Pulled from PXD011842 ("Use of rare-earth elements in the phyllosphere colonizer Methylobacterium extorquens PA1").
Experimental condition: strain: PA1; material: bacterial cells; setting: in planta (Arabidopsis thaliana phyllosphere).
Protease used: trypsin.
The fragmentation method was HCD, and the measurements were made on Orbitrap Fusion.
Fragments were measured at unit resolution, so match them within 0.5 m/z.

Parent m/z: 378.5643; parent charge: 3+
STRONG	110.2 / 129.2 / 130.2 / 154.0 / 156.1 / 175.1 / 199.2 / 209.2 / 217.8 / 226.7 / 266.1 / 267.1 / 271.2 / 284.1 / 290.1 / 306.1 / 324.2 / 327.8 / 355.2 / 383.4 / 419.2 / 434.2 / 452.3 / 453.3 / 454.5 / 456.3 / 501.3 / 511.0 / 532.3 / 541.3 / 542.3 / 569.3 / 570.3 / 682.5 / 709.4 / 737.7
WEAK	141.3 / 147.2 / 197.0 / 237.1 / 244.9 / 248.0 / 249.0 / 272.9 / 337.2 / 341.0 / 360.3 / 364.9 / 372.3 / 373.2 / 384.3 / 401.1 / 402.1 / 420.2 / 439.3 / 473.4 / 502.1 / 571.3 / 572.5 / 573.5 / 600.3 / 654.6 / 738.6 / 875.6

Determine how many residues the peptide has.
The peptide has 10 residues.

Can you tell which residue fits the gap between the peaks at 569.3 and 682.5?
That is a gap of 113.2, so it matches leucine or isoleucine (L/I) (residue mass 113.1).

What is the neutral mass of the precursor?
1132.671 Da, i.e. (m/z − 1.00728) × 3.

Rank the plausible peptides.
1. ILRGEIPAHK (prob. 0.99)

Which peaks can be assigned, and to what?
{"110.2": "imm H", "147.2": "y1+", "199.2": "a2+", "209.2": "b2-H2O+", "266.1": "y2-H2O+", "284.1": "y2+", "337.2": "y3-H2O+", "355.2": "y3+ or a3+", "383.4": "b3+", "434.2": "y4-H2O+", "452.3": "y4+", "453.3": "y4+ isotope", "511.0": "y9++", "569.3": "b5+", "570.3": "b5+ isotope", "682.5": "b6+"}

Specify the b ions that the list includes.
b3, b5 and b6.

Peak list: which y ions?
y1, y2, y4 and y9.

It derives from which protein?
HIT family protein (BK022_20200, A0A1S1P5V0), residues 13 to 22 (shared; other genes: 1).

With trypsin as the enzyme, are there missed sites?
It contains 1, located after R3.